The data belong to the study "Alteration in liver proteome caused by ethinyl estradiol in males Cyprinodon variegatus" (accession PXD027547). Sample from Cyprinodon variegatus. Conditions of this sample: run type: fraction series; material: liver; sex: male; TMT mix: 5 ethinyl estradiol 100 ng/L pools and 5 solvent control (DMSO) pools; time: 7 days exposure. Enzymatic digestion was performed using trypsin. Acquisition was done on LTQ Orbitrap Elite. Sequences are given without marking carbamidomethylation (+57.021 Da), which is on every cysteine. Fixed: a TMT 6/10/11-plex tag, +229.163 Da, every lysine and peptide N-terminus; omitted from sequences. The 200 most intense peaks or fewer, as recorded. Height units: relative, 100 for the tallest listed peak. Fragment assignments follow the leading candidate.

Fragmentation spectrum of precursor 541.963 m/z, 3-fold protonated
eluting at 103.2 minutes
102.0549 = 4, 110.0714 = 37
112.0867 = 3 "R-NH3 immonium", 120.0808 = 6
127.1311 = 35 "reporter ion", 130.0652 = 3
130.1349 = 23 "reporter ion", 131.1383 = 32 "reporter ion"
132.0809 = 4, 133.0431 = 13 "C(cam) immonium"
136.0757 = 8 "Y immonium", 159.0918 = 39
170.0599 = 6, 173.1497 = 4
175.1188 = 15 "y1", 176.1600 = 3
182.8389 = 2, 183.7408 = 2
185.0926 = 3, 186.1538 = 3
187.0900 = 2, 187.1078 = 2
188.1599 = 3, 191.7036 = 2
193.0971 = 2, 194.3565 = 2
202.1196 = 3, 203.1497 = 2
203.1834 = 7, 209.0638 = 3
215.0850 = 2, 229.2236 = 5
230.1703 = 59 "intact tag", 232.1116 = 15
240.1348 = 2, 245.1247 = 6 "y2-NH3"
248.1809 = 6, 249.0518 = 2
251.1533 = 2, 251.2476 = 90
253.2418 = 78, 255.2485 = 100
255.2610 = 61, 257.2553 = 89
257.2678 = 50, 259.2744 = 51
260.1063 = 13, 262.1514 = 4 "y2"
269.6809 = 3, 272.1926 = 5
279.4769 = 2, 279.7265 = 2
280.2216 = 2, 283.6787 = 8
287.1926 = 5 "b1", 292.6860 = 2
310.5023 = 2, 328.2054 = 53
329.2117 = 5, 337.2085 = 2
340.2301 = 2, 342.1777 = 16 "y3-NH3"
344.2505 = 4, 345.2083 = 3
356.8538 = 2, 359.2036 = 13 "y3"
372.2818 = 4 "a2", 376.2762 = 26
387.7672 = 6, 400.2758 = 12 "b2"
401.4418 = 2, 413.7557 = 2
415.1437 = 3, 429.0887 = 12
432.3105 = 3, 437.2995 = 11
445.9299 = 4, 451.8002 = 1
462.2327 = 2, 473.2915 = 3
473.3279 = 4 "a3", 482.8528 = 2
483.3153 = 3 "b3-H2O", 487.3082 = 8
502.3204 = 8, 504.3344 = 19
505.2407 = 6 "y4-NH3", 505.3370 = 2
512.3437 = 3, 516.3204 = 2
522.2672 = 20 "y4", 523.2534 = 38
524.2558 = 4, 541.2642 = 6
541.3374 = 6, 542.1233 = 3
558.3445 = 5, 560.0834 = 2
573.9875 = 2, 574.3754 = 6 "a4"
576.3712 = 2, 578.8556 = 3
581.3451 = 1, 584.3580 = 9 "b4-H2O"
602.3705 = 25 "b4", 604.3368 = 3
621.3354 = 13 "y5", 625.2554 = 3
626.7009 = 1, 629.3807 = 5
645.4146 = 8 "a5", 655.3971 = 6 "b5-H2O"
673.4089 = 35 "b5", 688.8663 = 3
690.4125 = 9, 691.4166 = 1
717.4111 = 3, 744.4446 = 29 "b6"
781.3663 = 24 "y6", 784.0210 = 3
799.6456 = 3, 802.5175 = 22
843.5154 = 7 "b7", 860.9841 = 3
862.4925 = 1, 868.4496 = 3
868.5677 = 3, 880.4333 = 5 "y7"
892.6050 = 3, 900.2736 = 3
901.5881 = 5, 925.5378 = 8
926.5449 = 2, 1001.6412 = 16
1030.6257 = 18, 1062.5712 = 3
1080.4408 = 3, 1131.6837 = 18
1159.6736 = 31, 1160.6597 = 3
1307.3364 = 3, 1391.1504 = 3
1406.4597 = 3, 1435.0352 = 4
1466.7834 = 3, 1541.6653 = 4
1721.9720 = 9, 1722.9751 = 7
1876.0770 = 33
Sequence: GLTTAAVCVYPSR, probability 99%
PTMs: only the fixed ones
Formula: C68[13C]4H119N18[15N]O21S
Matched intensity: 27%
Protein: deoxyribose-phosphate aldolase (A0A3Q2EGI3)
Protein positions: 93-105
Neutral mass: 1622.867 Da
Order not shown by the fragments: none